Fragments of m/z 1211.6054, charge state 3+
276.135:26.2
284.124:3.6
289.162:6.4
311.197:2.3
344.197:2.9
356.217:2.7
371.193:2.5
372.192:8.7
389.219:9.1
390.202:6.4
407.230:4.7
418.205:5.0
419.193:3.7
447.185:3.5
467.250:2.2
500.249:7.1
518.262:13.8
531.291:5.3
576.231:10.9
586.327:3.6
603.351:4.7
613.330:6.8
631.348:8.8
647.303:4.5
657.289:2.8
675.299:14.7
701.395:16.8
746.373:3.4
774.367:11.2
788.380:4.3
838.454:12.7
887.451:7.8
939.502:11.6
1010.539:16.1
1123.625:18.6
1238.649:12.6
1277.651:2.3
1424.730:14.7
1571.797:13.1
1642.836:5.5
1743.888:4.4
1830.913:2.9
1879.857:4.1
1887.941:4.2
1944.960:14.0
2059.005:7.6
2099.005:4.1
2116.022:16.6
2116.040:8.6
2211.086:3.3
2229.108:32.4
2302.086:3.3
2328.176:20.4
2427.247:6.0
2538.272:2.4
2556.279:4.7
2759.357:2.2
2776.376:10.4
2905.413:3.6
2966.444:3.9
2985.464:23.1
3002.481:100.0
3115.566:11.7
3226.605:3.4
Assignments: 3002.481 (y28), 2229.108 (y21), 276.135 (int FQ), 2985.464 (y28-NH3), 2328.176 (y22), 1123.625 (y10), 701.395 (y6), 2116.022 (y20), 1010.539 (y9), 675.299 (int PEGYEV), 1424.730 (y12), 1944.960 (y18), 518.262 (b4), 1571.797 (y13), 838.454 (y7), 1238.649 (y11), 3115.566 (y29), 939.502 (y8), 576.231 (int PEGYE), 2776.376 (y26), 389.219 (int LFQ), 631.348 (b5), 372.192 (b3-H2O), 2059.005 (y19), 500.249 (b4-H2O), 613.330 (b5-H2O), 390.202 (b3), 289.162 (y2), 2427.247 (y23), 1642.836 (y14), 531.291 (y4), 418.205 (y3), 2556.279 (y24), 603.351 (a5), 1743.888 (y15), 1887.941 (y17), 2099.005 (y20-NH3), 284.124 (int PEG), 2905.413 (y27), 447.185 (int PEGY), 3226.605 (y30-NH3), 2211.086 (y21-H2O), 1830.913 (y16), 356.217 (int LIE), 2538.272 (y24-H2O), 2759.357 (y26-NH3)
Candidate: ELFQLPEGYEVVLGNGGSTAFWDIATHGLIENR
Confidence: high, 99%
Modified residues: none
Elemental formula: C165H246N42O51
Calculated monoisotopic mass: 3631.7947 Da
Mass error: -0.1 ppm
Share of listed intensity explained: 87%
Cleavages seen: 27 of 32
From protein: Phosphoserine aminotransferase (serC2, A0ABY3Z034)
Taxon: Streptomyces rimosus
Residues the ladder does not order: E1-F3, G8-Y9, G28-L29, N32-R33

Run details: The material is from Streptomyces rimosus subsp. rimosus. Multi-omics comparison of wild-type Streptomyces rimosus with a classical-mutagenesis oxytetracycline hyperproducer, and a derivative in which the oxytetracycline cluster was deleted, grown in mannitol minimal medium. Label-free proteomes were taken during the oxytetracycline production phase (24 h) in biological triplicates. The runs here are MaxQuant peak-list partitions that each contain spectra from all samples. The sample: material: cells. Proteins were digested with trypsin. The instrument used was Q Exactive HF. Fragment peaks have been charge-reduced to 1+ wherever their charge could be determined.